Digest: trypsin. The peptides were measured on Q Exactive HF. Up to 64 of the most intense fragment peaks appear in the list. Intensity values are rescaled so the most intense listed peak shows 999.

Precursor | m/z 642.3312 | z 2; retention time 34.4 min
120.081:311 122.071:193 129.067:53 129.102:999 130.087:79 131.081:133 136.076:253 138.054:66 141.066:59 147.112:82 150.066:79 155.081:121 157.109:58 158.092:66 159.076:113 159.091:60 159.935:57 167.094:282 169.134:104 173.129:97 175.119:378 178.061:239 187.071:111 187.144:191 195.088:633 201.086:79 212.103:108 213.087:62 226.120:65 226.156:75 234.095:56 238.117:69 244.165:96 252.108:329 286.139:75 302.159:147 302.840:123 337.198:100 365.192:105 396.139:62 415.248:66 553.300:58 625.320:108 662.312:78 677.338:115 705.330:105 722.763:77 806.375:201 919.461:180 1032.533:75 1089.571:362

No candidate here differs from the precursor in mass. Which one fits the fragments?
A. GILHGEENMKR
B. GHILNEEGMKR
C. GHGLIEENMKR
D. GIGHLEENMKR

GHGLIEENMKR, option C. Tally of matched b and y ions: 3 for A, 3 for B, 9 for C and 5 for D.

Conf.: secure
Annotated peaks: y1-H2O (157.109); y1-NH3 (158.092); a2 (167.094); y1 (175.119); b2 (195.088); b3-H2O (234.095); b3 (252.108); a4 (337.198); b4 (365.192); y5 (677.338); y6 (806.375); y7 (919.461); y8 (1032.533); y9 (1089.571)